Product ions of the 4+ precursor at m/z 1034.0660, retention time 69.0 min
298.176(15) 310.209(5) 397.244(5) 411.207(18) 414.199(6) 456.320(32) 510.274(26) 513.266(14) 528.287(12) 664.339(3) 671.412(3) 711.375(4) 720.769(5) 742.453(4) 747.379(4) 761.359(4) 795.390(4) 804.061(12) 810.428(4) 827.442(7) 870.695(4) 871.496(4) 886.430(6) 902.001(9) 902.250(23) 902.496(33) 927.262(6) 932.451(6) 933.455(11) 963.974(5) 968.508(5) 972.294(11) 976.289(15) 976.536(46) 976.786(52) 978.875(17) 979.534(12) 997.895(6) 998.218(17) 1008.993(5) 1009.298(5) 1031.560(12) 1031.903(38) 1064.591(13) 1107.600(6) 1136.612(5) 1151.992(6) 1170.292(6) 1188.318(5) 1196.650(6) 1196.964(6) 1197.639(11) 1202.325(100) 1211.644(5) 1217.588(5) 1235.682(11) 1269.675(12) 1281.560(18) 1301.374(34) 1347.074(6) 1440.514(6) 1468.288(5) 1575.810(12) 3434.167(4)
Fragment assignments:
| m/z | ion |
|---|---|
| 298.176 | internal-PTV |
| 411.207 | b4-H2O |
| 414.199 | internal-PTSQ |
| 456.320 | y4 |
| 510.274 | b5-H2O |
| 513.266 | internal-PTSQV |
| 528.287 | b5 |
| 671.412 | y6 |
| 742.453 | y7 |
| 871.496 | y8 |
| 976.289 | y37⁴⁺ |
| 976.536 | y37⁴⁺ isotope |
| 976.786 | y37⁴⁺ 2nd isotope |
| 978.875 | y27³⁺ |
| 997.895 | y28³⁺ |
| 1031.560 | y29³⁺ |
| 1031.903 | y29³⁺ isotope |
| 1064.591 | y30³⁺ |
| 1202.325 | y34³⁺ |
| 1211.644 | y12 |
| 1301.374 | y37³⁺ |
Plausible peptides:
1. VMPTVPTSQVTGPPPQPPPIRREITFPPGSVEASQPVLK picked at isotope +1 [fairly high]
Modifications: none; Formula: C187H303N49O54S; Calculated mass: 4131.2191 Da; Protein match: AT-rich interactive domain-containing protein 1B (ARID1B, Q8NFD5); Protein positions: 1653-1691; Taxon: Homo sapiens; Observed mass: 4132.235 Da (M+1 peak); Order not fixed by the main ion series: V1-M2, P3-V5, P6-Q9, P13-P27, P28-V31, S34-Q35, P36-K39

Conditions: Species sampled: Homo sapiens. The sample: strain: U2OS; treatment: hydroxyurea; time: 24 h; extract: His10-SUMO-2 conjugate purification (denaturing). The peptides result from digestion with trypsin. Fragmentation: HCD.